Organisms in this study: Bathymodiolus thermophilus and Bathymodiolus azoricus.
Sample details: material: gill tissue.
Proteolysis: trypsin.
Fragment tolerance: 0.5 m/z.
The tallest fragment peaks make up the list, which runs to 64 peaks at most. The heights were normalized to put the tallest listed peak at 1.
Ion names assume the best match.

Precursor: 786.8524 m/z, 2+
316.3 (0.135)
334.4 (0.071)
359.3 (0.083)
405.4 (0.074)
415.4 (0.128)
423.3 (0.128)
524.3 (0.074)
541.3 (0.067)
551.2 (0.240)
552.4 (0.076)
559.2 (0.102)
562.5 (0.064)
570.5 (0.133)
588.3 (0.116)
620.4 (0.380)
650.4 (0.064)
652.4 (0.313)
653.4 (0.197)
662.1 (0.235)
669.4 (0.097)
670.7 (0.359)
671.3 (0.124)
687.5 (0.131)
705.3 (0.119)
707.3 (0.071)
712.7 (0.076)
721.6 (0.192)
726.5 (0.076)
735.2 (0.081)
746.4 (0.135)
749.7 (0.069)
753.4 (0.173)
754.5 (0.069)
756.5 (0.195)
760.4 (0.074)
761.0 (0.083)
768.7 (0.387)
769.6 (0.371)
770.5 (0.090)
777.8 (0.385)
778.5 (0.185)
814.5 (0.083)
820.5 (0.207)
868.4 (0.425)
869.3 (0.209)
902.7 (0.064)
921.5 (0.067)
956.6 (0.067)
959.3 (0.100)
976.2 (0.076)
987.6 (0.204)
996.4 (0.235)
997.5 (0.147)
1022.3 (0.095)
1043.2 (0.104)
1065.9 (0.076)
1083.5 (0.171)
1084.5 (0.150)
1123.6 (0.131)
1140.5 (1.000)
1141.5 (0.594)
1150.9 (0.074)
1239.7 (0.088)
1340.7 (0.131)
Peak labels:
y3 +M(ox)TR 423.3
y5 +GA 551.2
y6 +T 652.4
y7 +T 753.4
y8 +D 868.4
y9 +Q 996.4
y10 +S 1083.5
y11 +G 1140.5
y12 +V 1239.7
y12 2+ 620.4
y13 +T 1340.7
y13 2+ 670.7
y14 2+ +T 721.6
b7 705.3
b8 +D 820.5
b9 +T 921.5
b10 +T 1022.3
b3-H2O 316.3
b4-H2O 415.4
b6-H2O 559.2
precursor-H2O 2+ 777.8
y5 isotope 552.4
y7 isotope 754.5
y8 isotope 869.3
y9 isotope 997.5
y11 isotope 1141.5
What it could be:
#1 MTTVGSQDTTGAM(ox)TR - 0.99
Modifications: oxidation on M13; Share of listed intensity explained: 58%; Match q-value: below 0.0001; Observed mass: 1571.690 Da